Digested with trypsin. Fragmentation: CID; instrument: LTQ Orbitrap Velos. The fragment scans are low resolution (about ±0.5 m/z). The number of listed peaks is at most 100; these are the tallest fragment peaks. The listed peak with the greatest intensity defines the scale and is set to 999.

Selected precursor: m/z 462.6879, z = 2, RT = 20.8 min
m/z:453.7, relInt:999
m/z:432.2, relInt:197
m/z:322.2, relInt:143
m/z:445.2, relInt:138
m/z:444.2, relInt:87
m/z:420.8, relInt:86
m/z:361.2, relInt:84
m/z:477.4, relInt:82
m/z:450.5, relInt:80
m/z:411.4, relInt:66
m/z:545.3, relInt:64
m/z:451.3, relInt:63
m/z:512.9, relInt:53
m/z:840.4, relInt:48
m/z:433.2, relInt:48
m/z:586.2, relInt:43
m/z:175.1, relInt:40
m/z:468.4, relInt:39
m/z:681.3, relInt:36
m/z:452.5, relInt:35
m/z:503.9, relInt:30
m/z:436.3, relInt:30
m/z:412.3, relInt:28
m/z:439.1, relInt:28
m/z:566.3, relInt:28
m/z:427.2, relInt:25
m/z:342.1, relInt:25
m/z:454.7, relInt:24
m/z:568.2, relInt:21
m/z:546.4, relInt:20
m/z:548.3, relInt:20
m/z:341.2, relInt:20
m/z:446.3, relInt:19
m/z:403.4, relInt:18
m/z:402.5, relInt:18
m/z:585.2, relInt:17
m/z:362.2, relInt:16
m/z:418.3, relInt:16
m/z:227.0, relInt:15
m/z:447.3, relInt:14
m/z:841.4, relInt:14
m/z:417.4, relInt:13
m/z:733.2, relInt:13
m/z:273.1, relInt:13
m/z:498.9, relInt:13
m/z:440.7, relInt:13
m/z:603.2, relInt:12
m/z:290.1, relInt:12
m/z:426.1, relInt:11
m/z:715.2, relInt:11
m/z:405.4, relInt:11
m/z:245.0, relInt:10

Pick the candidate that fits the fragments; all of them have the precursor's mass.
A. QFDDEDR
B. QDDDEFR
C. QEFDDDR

B. The counts of b and y ions that match are 2 for A, 7 for B and 3 for C.

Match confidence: 99%
Fragment ions:
- y1, 175.1
- y2, 322.2
- b3-17, 342.1
- y3, 451.3
- precursor-18^2, 453.7
- y4, 566.3
- b5-17, 586.2
- y5, 681.3